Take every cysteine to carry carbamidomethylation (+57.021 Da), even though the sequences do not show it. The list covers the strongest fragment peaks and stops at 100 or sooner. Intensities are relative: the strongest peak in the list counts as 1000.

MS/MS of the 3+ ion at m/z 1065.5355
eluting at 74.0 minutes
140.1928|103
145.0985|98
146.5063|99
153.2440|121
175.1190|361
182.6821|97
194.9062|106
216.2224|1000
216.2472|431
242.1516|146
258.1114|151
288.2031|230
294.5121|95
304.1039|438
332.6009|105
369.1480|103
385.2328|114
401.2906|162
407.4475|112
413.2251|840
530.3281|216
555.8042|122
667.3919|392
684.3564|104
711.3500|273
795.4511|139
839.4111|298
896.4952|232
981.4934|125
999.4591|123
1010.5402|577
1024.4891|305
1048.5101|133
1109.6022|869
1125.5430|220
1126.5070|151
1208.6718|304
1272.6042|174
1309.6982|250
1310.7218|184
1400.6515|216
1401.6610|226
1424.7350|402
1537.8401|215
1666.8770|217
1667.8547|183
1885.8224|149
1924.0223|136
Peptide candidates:
  RGAGAP[Oxidation]GQQGQTFQQELDTVVNTQHEILR, 70%
  none of these, 30%
Assignments: 175.1190 is y1+ +R, 288.2031 is y2+ +L, 401.2906 is y3+ +I, 530.3281 is y4+ +E, 667.3919 is y5+ +H, 795.4511 is y6+ +Q, 896.4952 is y7+ +T, 1010.5402 is y8+ +N, 1109.6022 is y9+ +V, 1208.6718 is y10+ +V, 1424.7350 is y12+ +DT, 1537.8401 is y13+ +L, 1666.8770 is y14+ +E, 413.2251 is b5+, 711.3500 is b8+ +P[Oxidation]GQ, 839.4111 is b9+ +Q, 1024.4891 is b11+ +GQ, 1125.5430 is b12+ +T, 1272.6042 is b13+ +F, 1400.6515 is b14+ +Q, 385.2328 is a5+, 1401.6610 is b14+ iso1

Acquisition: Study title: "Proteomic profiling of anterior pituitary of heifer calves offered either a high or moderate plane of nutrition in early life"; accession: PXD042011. Source species: Bos taurus. Experimental condition: material: anterior pituitary; treatment: high plane of nutrition; time: 21 weeks of age. Proteolysis: trypsin. Spectra were acquired by HCD fragmentation; the instrument was Q Exactive HF.